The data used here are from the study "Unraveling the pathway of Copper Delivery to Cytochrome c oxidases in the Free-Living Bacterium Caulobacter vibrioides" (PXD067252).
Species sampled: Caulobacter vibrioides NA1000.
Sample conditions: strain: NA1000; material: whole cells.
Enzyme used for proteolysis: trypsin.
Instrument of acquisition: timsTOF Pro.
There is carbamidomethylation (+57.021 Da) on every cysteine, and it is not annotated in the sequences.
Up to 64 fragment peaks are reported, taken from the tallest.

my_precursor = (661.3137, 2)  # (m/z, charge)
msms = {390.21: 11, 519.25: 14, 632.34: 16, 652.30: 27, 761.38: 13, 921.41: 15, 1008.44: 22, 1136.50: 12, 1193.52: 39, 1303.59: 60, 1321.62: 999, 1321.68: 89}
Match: KGGASCEIENTR (prob. 0.90)
Modified residues: only the fixed ones; Chemical formula: C51H88N18O21S; Precursor mass error: +2.7 ppm; Bond coverage: 8 of 11; Source protein: Uncharacterized protein (CCNA_00398, A0A0H3C6R0); Stretches of unproven order: G3-A4, N10-R12
Annotated peaks: 390.21 (y3), 519.25 (y4), 632.34 (y5), 761.38 (y6), 921.41 (y7), 1008.44 (y8), 1136.50 (y10), 1193.52 (y11), 652.30 (parent-H2O^2+), 1321.62 (parent)